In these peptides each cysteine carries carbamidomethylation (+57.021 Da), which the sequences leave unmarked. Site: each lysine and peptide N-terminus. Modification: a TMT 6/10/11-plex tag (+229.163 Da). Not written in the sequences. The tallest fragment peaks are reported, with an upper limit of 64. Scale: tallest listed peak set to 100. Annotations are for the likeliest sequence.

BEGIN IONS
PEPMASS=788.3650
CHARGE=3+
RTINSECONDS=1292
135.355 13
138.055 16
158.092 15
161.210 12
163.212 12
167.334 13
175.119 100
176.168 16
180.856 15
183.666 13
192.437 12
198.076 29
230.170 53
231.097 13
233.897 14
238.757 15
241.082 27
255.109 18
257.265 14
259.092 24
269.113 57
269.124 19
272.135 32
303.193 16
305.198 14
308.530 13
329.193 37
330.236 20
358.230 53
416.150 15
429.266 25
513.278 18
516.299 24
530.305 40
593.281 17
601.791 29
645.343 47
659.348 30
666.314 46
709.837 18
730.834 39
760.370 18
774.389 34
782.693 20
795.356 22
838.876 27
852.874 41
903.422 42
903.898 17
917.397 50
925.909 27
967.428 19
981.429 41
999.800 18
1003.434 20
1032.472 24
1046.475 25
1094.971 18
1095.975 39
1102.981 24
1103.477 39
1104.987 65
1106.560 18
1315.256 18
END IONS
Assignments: {"y1 +R": 175.119, "y4 +QLN": 530.305, "y5 +E": 659.348, "y8 +EEE": 1046.475, "y9(2+) +R": 601.791, "y10(2+) +E": 666.314, "y11(2+) +E": 730.834, "y12(2+) +E": 795.356, "y16(2+)": 1003.434, "b1 +Q": 358.230, "b2 +A": 429.266, "b3 +S": 516.299, "b4 +E": 645.343, "b5 +E": 774.389, "b6 +E": 903.422, "b7 +E": 1032.472, "b12(2+)": 852.874, "b13(2+) +E": 917.397, "b14(2+) +Q": 981.429, "y1-NH3": 158.092, "y2-NH3": 272.135, "y4-NH3": 513.278, "y9-NH3(2+)": 593.281, "a1": 330.236, "parent-NH3(3+)": 782.693, "internal-EE-CO": 231.097, "internal-EE-H2O": 241.082, "internal-EE": 259.092, "whole tag": 230.170}
Peptide candidates:
1. QASEEEEEREEEEQLNR	99%
PTMs: only the fixed ones | Elemental formula: C91[13C]4H152N27[15N]O42 | Theoretical neutral mass: 2362.0723 Da | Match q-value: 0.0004 | Protein: pre-rRNA 2'-O-ribose RNA methyltransferase FTSJ3 (Ftsj3, Q5RJT2) | Taxon: Rattus norvegicus

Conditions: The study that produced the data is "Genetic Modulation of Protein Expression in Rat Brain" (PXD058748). The analysed material came from Rattus norvegicus. Recorded for this sample: material: whole brain. The digest was prepared with trypsin. The instrument was Orbitrap Fusion, and the fragmentation method was HCD.